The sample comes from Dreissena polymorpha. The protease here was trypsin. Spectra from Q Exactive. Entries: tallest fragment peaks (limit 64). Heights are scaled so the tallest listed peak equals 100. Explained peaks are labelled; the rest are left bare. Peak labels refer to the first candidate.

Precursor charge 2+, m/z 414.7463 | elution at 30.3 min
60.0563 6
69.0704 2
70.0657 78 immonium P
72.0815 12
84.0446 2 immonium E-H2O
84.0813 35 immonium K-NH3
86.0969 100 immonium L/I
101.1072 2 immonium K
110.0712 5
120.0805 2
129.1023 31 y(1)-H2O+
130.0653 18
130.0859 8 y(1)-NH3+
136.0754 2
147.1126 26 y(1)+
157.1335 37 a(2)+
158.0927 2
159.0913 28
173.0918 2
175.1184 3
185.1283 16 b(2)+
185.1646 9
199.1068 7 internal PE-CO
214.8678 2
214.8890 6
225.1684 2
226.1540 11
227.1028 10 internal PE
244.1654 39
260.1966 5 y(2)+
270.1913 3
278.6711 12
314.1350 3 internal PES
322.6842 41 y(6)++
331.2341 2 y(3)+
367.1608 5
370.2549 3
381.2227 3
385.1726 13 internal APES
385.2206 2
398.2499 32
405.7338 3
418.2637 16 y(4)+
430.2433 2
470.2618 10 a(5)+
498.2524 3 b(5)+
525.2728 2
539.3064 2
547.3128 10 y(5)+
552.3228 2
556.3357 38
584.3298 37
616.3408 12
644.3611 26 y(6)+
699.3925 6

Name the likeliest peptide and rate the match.
IAPESALK (confidence 0.99)

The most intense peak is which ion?
m/z 86.0969 is due to immonium L/I, that is, the immonium ion of leucine or isoleucine.

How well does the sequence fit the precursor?
The calculated m/z equals 414.7449; accordingly, the error equals +3.3 ppm.

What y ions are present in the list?
y1, y2, y3, y4, y5 and y6.